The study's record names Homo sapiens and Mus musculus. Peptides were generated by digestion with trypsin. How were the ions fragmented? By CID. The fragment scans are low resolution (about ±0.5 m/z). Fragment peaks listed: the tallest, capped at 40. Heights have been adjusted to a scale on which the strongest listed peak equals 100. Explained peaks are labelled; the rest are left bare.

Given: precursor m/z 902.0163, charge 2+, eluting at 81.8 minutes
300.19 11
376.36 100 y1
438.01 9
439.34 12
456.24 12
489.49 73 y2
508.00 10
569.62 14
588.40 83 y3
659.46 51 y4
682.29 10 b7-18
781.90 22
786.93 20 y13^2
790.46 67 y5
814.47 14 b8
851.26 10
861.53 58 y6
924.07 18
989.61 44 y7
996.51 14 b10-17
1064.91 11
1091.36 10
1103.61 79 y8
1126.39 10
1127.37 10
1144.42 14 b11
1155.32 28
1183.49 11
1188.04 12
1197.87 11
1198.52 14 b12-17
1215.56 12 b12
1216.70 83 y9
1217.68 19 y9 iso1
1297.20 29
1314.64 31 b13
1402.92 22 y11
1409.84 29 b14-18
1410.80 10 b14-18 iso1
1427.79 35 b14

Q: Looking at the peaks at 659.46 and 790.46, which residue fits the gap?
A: The gap equals 131.00 and corresponds to methionine (M), which has a residue mass of 131.04.

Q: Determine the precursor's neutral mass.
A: M = (m/z − 1.00728) × 2 = 1802.018 Da.

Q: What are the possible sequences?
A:
1) TEGLSVLNQAMAVIK[+229.1629]: confident

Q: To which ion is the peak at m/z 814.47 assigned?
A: The ion observed at m/z 814.47 is b8. It represents the first 8 residues (TEGLSVLN), charge 1+.

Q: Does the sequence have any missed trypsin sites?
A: Zero.

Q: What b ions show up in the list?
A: b8, b11, b12, b13 and b14.